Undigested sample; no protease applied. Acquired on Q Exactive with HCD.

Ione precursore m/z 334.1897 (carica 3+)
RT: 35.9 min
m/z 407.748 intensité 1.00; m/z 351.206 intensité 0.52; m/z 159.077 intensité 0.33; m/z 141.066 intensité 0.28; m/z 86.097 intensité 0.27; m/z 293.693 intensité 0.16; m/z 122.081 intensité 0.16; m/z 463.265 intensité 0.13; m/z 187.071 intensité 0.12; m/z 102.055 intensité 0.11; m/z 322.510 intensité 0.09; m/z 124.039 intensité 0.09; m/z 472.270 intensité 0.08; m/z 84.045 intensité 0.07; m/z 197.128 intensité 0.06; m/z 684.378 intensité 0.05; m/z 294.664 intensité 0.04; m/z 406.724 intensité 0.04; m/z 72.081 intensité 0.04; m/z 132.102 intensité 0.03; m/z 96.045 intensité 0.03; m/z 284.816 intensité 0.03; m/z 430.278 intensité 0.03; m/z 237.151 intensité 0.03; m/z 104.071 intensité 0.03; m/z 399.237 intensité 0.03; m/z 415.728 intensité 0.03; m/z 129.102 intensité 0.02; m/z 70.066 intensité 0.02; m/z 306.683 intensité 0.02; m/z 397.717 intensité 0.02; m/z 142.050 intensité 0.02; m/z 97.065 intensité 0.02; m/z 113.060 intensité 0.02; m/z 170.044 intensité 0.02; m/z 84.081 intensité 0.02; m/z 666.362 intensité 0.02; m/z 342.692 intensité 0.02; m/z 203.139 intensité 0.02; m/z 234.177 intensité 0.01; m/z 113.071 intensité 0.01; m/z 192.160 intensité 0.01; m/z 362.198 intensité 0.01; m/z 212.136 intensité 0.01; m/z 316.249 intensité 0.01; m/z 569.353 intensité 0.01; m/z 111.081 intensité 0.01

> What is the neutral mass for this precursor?
That works out to 999.547 Da: (m/z − 1.00728) × 3.

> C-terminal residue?
It is leucine or isoleucine (L/I).

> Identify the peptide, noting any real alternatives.
GEIDRARAI
Posterior probability: 0.99

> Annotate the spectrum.
84.045: immonium E-H2O
86.097: immonium L/I
102.055: immonium E
132.102: y1
159.077: a2
187.071: b2
203.139: y2
293.693: y5^2
342.692: y6-NH3^2
351.206: y6^2
399.237: y7-NH3^2
407.748: y7^2
430.278: y4
463.265: y8-H2O^2
472.270: y8^2
569.353: y5-NH3
684.378: y6-NH3

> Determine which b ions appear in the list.
b2.

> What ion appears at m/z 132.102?
The annotation at m/z 132.102 is y1, which stands for the last residue (I), charge 1+.

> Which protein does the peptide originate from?
Pre-mRNA-splicing factor SYF1 (XAB2, Q9HCS7), residues 679 to 687.